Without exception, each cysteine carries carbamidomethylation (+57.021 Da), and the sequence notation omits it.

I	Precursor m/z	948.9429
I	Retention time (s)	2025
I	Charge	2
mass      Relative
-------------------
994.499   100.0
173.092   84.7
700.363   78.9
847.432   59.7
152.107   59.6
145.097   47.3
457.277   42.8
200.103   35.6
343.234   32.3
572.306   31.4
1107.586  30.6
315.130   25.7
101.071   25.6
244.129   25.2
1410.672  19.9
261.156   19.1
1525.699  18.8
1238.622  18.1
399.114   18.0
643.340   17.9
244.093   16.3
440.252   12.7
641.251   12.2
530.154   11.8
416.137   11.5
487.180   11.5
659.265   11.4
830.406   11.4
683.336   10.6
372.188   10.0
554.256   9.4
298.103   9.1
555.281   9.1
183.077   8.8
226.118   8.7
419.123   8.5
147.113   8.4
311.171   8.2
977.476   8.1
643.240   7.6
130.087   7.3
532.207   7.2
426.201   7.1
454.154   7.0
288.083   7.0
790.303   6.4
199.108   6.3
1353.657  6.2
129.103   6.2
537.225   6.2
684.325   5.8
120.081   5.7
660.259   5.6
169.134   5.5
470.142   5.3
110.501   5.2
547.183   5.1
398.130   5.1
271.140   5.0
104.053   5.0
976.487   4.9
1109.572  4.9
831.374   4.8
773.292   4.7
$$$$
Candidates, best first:
* TAAQDGDMIFFGADNK(cr)K (99%)
Molecular formula: C83H125N21O28S | Theoretical neutral mass: 1895.8724 Da | Precursor mass error: -0.6 ppm | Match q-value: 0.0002 | Protein: Aspartate--tRNA ligase (aspS, Q8XCI7) | Position in protein: 384-400 | Organism: Escherichia coli | Measured neutral mass: 1895.871 Da | Residues whose order the peaks leave open: T1-A2
What each peak is:
mz,ion
994.50,y8
173.09,b2
700.36,y6
847.43,y7
145.10,a2
457.28,y3
200.10,int. AQ
343.23,y2
572.31,y4
1107.59,y9
315.13,int. AQD
101.07,imm. Q
244.13,b3
1410.67,y12
1525.70,y13
1238.62,y10
643.34,y5
244.09,int. QD
440.25,y3-NH3
641.25,b7-H2O
659.27,b7
830.41,y7-NH3
683.34,y6-NH3
372.19,b4
555.28,y4-NH3
226.12,b3-H2O
419.12,int. DGDM
147.11,y1
311.17,int. NK(cr)
977.48,y8-NH3
130.09,y1-NH3
426.20,int. DNK(cr)
288.08,int. DGD
790.30,b8
1353.66,y11
129.10,y1-H2O
120.08,imm. F
271.14,int. AAQ
104.05,imm. M
976.49,y8-H2O

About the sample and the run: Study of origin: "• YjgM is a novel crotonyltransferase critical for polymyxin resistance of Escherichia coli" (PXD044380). Origin (species): Escherichia coli. Whole-cell protein digested with trypsin; crotonyl-lysine peptides enriched with anti-crotonyl resin; nanoLC on a 15 cm C18 column with a 40 min gradient; NSI Q Exactive Plus MS/MS. The sample: material: whole-cell protein; genotype: wild type; extract: crotonyl-lysine peptide enrichment. Cleavage enzyme: trypsin. MS/MS fragmentation: HCD.